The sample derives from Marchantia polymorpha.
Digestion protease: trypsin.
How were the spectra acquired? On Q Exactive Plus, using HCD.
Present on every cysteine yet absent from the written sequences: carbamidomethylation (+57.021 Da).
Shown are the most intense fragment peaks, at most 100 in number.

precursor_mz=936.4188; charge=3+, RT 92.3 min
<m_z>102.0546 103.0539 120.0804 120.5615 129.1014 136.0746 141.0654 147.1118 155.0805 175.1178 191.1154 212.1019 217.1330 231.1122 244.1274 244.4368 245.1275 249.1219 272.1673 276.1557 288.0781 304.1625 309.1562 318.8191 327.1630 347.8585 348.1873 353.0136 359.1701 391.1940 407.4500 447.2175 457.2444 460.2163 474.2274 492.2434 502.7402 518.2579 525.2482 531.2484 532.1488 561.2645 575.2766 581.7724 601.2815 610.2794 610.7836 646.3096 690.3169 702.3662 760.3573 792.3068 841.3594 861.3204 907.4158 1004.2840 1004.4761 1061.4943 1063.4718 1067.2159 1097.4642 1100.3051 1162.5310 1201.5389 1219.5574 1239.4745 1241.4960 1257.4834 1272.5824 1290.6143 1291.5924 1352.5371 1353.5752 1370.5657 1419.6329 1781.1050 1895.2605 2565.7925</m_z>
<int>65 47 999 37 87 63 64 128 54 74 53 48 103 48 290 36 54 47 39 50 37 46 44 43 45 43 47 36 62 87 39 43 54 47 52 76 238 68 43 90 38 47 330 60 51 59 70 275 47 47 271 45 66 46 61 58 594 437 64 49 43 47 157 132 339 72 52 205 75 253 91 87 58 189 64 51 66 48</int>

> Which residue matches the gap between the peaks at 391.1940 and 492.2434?
Taking the difference yields 101.0494, in agreement with threonine (T), residue mass 101.0477.

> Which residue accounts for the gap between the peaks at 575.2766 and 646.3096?
Observed 71.0330, residue mass 71.0371, matched to alanine (A).

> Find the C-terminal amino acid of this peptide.
Lysine (K)

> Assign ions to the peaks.
  147.11 y1 +K
  276.16 y2 +E
  518.26 y4 +NQ
  575.28 y5 +G
  646.31 y6 +A
  760.36 y7 +N
  907.42 y8 +F
  1004.48 y9 +P
  502.74 y9++
  1061.49 y10 +G
  531.25 y10++
  1162.53 y11 +T
  581.77 y11++
  1219.56 y12 +G
  610.28 y12++
  1290.61 y13 +A
  244.13 b3 +SGV
  391.19 b4 +F
  492.24 b5 +T
  841.36 b8 +SFD
  1257.48 b12
  1370.57 b13 +L
  129.10 y1-H2O
  1201.54 y12-H2O
  601.28 y12-H2O++
  1272.58 y13-H2O
  1419.63 y14-H2O
  474.23 b5-H2O
  561.26 b6-H2O
  1239.47 b12-H2O
  1352.54 b13-H2O
  155.08 internal GP
  217.13 internal PF-CO
  231.11 internal FT-H2O
  245.13 internal PF
  249.12 internal FT
  288.08 internal GDD
  304.16 internal GVF
  348.19 internal VFT
  359.17 internal PFN
  447.22 internal DLFA
  102.05 imm(E)
  120.08 imm(F)
  610.78 y12++ 13C

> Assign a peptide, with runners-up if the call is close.
SGVFTSFDEGDDLFAGTGPFNAGNQEK
Confidence: confident, 99%
Alternative assignments: -

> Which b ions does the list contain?
b3, b4, b5, b8, b12 and b13.